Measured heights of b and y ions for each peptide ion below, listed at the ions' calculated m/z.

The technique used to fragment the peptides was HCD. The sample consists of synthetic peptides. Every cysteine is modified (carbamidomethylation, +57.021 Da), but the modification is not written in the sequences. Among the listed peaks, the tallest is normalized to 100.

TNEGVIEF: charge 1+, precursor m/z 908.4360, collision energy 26
216.098 (15) <b2+>
295.129 (7) <y2+>
345.140 (16) <b3+>
402.162 (36) <b4+>
408.213 (12) <y3+>
501.230 (100) <b5+>
507.281 (2) <y4+>
564.303 (4) <y5+>
614.314 (50) <b6+>
693.345 (10) <y6+>
743.357 (29) <b7+>

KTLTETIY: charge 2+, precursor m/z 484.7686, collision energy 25
182.081 (100) <y1+>
295.165 (7) <y2+>
337.690 (3) <b6++>
343.234 (2) <b3+>
444.282 (2) <b4+>
573.324 (5) <b5+>
674.372 (30) <b6+>
787.456 (56) <b7+>

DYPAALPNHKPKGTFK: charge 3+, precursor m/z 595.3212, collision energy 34
147.113 (71) <y1+>
279.098 (16) <b2+>
294.181 (8) <y2+>
339.203 (7) <y6++>
395.229 (4) <y3+>
452.250 (11) <y4+>
471.780 (10) <y8++>
528.801 (10) <y9++>
577.327 (100) <y10++>
633.870 (24) <y11++>
669.388 (49) <y12++>
677.398 (69) <y6+>
704.907 (72) <y13++>
753.433 (78) <y14++>
805.493 (12) <y7+>
942.552 (9) <y8+>
1153.648 (24) <y10+>

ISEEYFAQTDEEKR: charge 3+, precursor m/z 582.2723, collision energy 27
175.119 (2) <y1+>
201.123 (15) <b2+>
303.214 (4) <y2+>
389.190 (2) <y6++>
432.257 (2) <y3+>
453.220 (2) <y7++>
459.209 (2) <b4+>
488.738 (8) <y8++>
561.299 (3) <y4+>
562.273 (15) <y9++>
622.272 (1) <b5+>
643.804 (22) <y10++>
676.326 (4) <y5+>
708.326 (21) <y11++>
772.847 (47) <y12++>
777.374 (11) <y6+>
816.363 (100) <y13++>
905.432 (7) <y7+>
976.469 (11) <y8+>
1123.538 (6) <y9+>
1286.601 (2) <y10+>

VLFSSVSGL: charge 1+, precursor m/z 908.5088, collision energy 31
132.102 (5) <y1+>
189.123 (10) <y2+>
213.160 (100) <b2+>
276.155 (48) <y3+>
360.228 (49) <b3+>
447.260 (30) <b4+>
462.256 (6) <y5+>
534.292 (25) <b5+>
549.288 (12) <y6+>
633.361 (13) <b6+>
696.356 (20) <y7+>
720.393 (8) <b7+>

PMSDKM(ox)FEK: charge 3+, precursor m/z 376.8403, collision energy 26
147.113 (53) <y1+>
229.101 (28) <b2+>
276.155 (13) <y2+>
280.131 (5) <b5++>
285.633 (3) <y4++>
316.133 (9) <b3+>
349.681 (16) <y5++>
353.649 (1) <b6++>
407.194 (12) <y6++>
423.224 (39) <y3+>
427.183 (4) <b7++>
431.159 (31) <b4+>
450.710 (90) <y7++>
491.704 (5) <b8++>
516.230 (100) <y8++>
559.254 (21) <b5+>
570.259 (27) <y4+>
698.354 (12) <y5+>
813.381 (10) <y6+>
900.413 (26) <y7+>

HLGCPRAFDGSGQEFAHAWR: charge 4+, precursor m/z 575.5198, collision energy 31
175.119 (37) <y1+>
251.150 (86) <b2+>
285.151 (62) <y4++>
320.669 (18) <y5++>
361.198 (28) <y2+>
394.204 (19) <y6++>
432.235 (69) <y3+>
458.725 (12) <y7++>
527.748 (27) <b9++>
551.265 (19) <y9++>
556.259 (24) <b10++>
569.294 (100) <y4+>
599.775 (28) <b11++>
623.292 (28) <y11++>
628.285 (41) <b12++>
640.331 (83) <y5+>
683.643 (59) <y18+++>
692.315 (61) <b13++>
721.338 (63) <y19+++>
756.836 (82) <b14++>
787.400 (73) <y6+>
830.370 (21) <b15++>
865.889 (13) <b16++>
916.442 (55) <y7+>

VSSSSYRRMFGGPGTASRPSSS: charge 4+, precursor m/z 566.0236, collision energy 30
106.050 (21) <y1+>
187.108 (12) <b2+>
193.082 (5) <y2+>
346.172 (3) <y7++>
377.167 (7) <y4+>
473.733 (2) <y10++>
490.570 (1) <b14+++>
524.253 (2) <b15+++>
530.755 (3) <y12++>
533.268 (16) <y5+>
620.300 (63) <y6+>
628.976 (12) <b18+++>
634.308 (2) <y18+++>
658.314 (39) <b12++>
663.318 (7) <y19+++>
669.809 (2) <y14++>
690.338 (11) <b20+++>
691.337 (36) <y7+>
692.329 (98) <y20+++>
706.841 (2) <b13++>
719.348 (23) <b21+++>
721.340 (100) <y21+++>
735.351 (50) <b14++>
785.875 (23) <b15++>
792.385 (4) <y8+>
821.394 (6) <b16++>
849.406 (4) <y9+>

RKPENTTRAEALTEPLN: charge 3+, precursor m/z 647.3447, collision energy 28
133.061 (13) <y1+>
246.145 (2) <y2+>
343.198 (20) <y3+>
592.313 (1) <b10++>
627.831 (2) <b11++>
684.373 (9) <b12++>
726.389 (4) <b6+>
734.897 (8) <b13++>
799.418 (100) <b14++>
847.945 (2) <b15++>
904.487 (26) <b16++>

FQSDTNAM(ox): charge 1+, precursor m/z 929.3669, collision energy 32
166.053 (55) <y1+>
237.090 (85) <y2+>
276.134 (100) <b2+>
351.133 (30) <y3+>
452.181 (23) <y4+>
478.193 (19) <b4+>
654.240 (17) <y6+>
764.321 (29) <b7+>

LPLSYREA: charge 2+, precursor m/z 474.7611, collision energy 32
211.144 (22) <b2+>
375.199 (2) <y3+>
418.219 (52) <y7++>
538.262 (12) <y4+>
625.294 (100) <y5+>
738.378 (81) <y6+>
835.431 (38) <y7+>

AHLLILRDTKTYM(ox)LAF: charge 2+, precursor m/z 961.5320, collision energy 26
209.103 (25) <b2+>
322.187 (26) <b3+>
435.271 (14) <b4+>
497.243 (12) <y4+>
548.355 (11) <b5+>
661.440 (12) <b6+>
786.932 (41) <b13++>
817.541 (10) <b7+>
843.474 (48) <b14++>
857.484 (10) <y14++>
878.993 (100) <b15++>
932.568 (22) <b8+>
990.496 (9) <y8+>
1033.615 (17) <b9+>
1161.710 (19) <b10+>
1261.625 (9) <y10+>
1262.758 (11) <b11+>
1425.821 (12) <b12+>

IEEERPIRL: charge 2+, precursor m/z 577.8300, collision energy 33
243.134 (5) <b2+>
327.724 (6) <y5++>
392.245 (10) <y6++>
456.767 (8) <y7++>
498.340 (6) <y4+>
512.283 (5) <b8++>
521.288 (100) <y8++>
657.320 (2) <b5+>
867.457 (1) <b7+>

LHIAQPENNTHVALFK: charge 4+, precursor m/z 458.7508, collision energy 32
147.113 (25) <y1+>
218.139 (3) <b4++>
251.150 (100) <b2+>
282.169 (7) <b5++>
294.181 (34) <y2+>
357.719 (6) <y6++>
364.234 (77) <b3+>
407.265 (11) <y3+>
423.891 (38) <y11+++>
435.271 (60) <b4+>
465.264 (8) <y8++>
478.302 (25) <y4+>
522.285 (33) <y9++>
563.330 (33) <b5+>
577.371 (18) <y5+>
586.807 (14) <y10++>
635.333 (49) <y11++>
714.430 (19) <y6+>
815.477 (10) <y7+>
929.520 (5) <y8+>
1043.563 (10) <y9+>
1172.606 (5) <y10+>